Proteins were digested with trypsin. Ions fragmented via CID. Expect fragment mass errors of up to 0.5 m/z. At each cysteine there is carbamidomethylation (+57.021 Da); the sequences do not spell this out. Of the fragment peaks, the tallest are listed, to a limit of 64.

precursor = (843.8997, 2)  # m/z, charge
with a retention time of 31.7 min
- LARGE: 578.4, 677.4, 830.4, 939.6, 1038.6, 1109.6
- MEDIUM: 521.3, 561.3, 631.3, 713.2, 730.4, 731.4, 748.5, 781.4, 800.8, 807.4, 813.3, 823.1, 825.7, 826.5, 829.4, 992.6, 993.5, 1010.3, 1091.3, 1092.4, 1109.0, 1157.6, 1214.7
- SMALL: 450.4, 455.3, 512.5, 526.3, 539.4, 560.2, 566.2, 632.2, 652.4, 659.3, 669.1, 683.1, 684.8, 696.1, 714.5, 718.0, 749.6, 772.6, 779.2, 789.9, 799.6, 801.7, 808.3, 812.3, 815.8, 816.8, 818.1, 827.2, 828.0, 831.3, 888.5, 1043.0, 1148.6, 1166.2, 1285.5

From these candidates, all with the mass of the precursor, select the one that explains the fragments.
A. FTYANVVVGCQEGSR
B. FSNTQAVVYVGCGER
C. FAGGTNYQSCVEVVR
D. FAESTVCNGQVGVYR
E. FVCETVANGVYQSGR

B fits best.

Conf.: 99%
Explained peaks: 578.4 is y5 or b5, 939.6 is y8, 1109.6 is y10, 677.4 is y6, 1038.6 is y9, 829.4 is b8-H2O, 731.4 is b7-NH3, 521.3 is y4, 992.6 is b9-H2O, 730.4 is b7-H2O, 561.3 is b5-NH3, 748.5 is b7, 631.3 is b6-H2O, 1148.6 is b11-H2O, 749.6 is b7 isotope, 632.2 is b6-H2O isotope, 450.4 is b4